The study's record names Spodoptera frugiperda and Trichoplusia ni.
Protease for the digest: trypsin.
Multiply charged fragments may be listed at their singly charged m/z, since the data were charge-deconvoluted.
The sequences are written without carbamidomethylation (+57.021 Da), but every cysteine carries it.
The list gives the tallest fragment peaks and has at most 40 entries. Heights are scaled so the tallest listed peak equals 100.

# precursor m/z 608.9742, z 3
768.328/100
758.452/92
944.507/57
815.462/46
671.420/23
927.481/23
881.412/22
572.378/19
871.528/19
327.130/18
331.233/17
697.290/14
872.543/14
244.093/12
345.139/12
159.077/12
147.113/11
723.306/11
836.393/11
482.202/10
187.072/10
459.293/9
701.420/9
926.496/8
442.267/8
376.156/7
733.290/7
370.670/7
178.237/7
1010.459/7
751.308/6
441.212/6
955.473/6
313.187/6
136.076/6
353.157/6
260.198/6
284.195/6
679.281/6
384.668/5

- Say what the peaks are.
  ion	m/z
y1	147.113
int. EN	244.093
y2	260.198
int. LQA	313.187
int. ETN-H2O	327.130
y3	331.233
int. ETN	345.139
b3	353.157
b7-NH3++	376.156
b7++	384.668
b8++	441.212
y4-NH3	442.267
y4	459.293
b4	482.202
y5	572.378
b6-H2O	679.281
b6	697.290
y6	701.420
b7-NH3	751.308
b7	768.328
y7	815.462
b8	881.412
y8-H2O	926.496
y8-NH3	927.481
y8	944.507
b9	1010.459

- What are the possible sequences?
  SQHETNALENELQALK
Conf.: 99%

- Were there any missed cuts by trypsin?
  Count: 0.